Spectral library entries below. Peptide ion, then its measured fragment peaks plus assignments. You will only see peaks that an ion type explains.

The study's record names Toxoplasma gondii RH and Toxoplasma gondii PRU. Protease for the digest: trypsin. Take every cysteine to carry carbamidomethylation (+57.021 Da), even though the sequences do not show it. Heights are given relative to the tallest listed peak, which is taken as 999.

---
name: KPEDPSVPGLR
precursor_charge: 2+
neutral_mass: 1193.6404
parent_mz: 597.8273
mz_array: [175.120, 199.109, 226.155, 227.103, 337.188, 342.130, 425.253, 442.279, 452.217, 470.227, 533.777, 628.376, 707.417, 725.432, 840.462, 951.492, 969.498, 1066.552]
intensity_array: [30, 13, 16, 15, 28, 64, 35, 54, 23, 36, 31, 15, 15, 999, 199, 34, 166, 365]
ion: ["y(1)", "PE-CO internal", "b(2)", "PE internal", "b(3)-H2O", "PED internal", "y(4)-NH3", "y(4)", "b(4)-H2O", "b(4)", "y(10)++", "y(6)", "y(7)-H2O", "y(7)", "y(8)", "y(9)-H2O", "y(9)", "y(10)"]
ID confidence: 0.99